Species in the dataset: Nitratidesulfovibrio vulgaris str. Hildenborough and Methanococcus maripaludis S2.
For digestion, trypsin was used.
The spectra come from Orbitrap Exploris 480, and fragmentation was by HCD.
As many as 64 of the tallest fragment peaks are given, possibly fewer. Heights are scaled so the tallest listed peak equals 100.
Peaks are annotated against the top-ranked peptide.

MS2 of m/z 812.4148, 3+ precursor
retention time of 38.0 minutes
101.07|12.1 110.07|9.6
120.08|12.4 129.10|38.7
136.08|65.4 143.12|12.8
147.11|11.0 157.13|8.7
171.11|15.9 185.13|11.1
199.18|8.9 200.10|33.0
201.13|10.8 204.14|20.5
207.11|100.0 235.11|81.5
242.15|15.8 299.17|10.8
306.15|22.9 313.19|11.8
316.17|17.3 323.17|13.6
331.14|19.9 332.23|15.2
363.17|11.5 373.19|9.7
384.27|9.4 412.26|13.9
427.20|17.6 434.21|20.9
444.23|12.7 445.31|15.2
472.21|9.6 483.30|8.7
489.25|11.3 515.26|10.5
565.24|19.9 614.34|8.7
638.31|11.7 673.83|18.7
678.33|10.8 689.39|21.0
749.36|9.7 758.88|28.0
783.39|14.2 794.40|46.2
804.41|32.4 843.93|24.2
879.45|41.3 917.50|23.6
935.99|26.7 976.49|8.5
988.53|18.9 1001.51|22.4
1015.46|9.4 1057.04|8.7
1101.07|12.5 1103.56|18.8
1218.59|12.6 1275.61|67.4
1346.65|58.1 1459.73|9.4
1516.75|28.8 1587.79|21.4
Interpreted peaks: {"147.11": "y1", "204.14": "y2", "332.23": "y3", "445.31": "y4", "689.39": "y6", "804.41": "y7", "917.50": "y8", "988.53": "y9", "1103.56": "y10", "1218.59": "y11", "1275.61": "y12", "638.31": "y12^2", "1346.65": "y13", "673.83": "y13^2", "1459.73": "y14", "1516.75": "y15", "758.88": "y15^2", "1587.79": "y16", "794.40": "y16^2", "843.93": "y17^2", "879.45": "y18^2", "935.99": "y19^2", "1001.51": "y20^2", "235.11": "b2", "306.15": "b3", "434.21": "b4", "565.24": "b5", "678.33": "b6", "749.36": "b7", "976.49": "b10", "129.10": "y1-H2O", "207.11": "a2", "143.12": "int(AV-CO)", "157.13": "int(IA-CO)", "171.11": "int(AV)", "185.13": "int(IA)", "200.10": "int(AQ)", "242.15": "int(AVA)", "299.17": "int(AVAG)", "313.19": "int(AGLA)", "316.17": "int(MIA)", "331.14": "int(AQM)", "363.17": "int(YAQ)", "373.19": "int(QMI)", "444.23": "int(AQMI)", "101.07": "imm. Q", "136.08": "imm. Y"}
Candidate: AYAQMIAVAGLAGDDALDEDLKGK, 99%
Modifications: none
Chemical formula: C105H171N27O37S
Precursor mass error: +7.2 ppm
Explained intensity: 86%
Cleavages seen: 21 of 23
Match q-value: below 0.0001
Measured neutral mass: 2434.223 Da
Order taken from the database: A1-Y2, E19-D20